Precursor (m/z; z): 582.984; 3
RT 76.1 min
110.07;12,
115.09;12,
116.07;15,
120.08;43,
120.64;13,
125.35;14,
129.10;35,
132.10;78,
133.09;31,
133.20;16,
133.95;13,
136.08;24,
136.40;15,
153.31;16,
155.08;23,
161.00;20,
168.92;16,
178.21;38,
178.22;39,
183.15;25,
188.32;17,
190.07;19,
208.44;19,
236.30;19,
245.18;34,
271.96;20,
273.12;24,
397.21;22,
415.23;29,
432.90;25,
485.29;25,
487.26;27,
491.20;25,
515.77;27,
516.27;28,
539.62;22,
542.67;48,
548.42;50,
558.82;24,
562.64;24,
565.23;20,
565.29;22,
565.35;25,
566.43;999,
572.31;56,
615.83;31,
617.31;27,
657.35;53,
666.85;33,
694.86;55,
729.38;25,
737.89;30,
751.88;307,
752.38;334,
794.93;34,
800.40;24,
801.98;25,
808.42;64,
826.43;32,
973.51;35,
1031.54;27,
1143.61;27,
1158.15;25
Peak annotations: 132.10 -> y1, 245.18 -> y2, 487.26 -> b4, 826.43 -> b7, 973.51 -> b8, 515.77 -> b9 2+, 1143.61 -> b10, 572.31 -> b10 2+, 615.83 -> b11 2+, 694.86 -> b13 2+, 751.88 -> b14 2+, 808.42 -> b15 2+, 657.35 -> b12-H2O 2+, 273.12 -> internal-TGN, 415.23 -> internal-PLFG, 120.08 -> immonium F, 516.27 -> b9 2+ isotope, 752.38 -> b14 2+ isotope
Best candidate: SDRKEPLFGISTGNLI (near certain)
Formula: C77H127N21O25
Intensity explained: 38%
Bond coverage: 9 of 15
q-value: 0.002
From protein: Carbamoyl-phosphate synthase [ammonia], mitochondrial (CPS1, P31327)
Location: 284-299
Observed mass: 1745.930 Da

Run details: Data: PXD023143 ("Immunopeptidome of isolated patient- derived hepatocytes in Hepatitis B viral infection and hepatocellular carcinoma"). This one is from Homo sapiens. Sample conditions: extract: HLA-I bound peptides (immunoprecipitation). Digestion enzyme: none used. Precursors were fragmented using HCD; instrument: Orbitrap Fusion Lumos.